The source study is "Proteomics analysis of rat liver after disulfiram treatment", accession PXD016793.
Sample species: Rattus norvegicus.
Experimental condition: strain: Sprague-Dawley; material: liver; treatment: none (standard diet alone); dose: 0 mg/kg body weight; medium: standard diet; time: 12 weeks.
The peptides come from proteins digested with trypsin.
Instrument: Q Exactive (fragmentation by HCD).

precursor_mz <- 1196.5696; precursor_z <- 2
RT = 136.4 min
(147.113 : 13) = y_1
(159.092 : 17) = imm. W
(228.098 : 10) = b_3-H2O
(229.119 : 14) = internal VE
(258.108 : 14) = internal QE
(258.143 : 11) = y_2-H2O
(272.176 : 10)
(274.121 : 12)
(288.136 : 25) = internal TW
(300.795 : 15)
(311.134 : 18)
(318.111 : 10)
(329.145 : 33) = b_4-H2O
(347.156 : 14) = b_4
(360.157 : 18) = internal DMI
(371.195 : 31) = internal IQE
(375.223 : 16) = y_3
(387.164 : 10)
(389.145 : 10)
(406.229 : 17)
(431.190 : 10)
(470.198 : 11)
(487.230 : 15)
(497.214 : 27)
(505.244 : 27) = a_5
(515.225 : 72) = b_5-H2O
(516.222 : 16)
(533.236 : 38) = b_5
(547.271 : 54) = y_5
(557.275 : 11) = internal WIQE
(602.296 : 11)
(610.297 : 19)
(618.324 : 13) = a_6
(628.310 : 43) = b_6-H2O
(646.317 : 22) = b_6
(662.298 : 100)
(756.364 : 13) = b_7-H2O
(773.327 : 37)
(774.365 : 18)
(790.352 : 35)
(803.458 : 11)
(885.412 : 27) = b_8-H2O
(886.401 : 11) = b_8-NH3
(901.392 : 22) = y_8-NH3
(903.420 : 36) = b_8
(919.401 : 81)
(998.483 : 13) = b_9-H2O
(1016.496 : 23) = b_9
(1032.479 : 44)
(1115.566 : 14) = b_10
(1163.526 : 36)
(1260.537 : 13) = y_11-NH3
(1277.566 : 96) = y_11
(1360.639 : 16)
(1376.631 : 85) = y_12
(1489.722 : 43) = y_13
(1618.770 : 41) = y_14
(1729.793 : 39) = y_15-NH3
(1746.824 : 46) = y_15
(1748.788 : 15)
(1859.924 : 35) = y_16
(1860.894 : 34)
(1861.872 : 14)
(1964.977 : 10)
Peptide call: SGTTWIQEIVDMIEQNGDVEK
Posterior probability: 90%
Runners-up: SGTTWIQEIVDMIQENGDVEK - 5%
Two adjacent residues could be the other way round.
Mods: none
Elemental formula: C102H162N26O38S
Calculated mass: 2391.1264 Da
Matched intensity: 61%
Bonds covered: 10 of 20
Precursor neutral mass: 2391.125 Da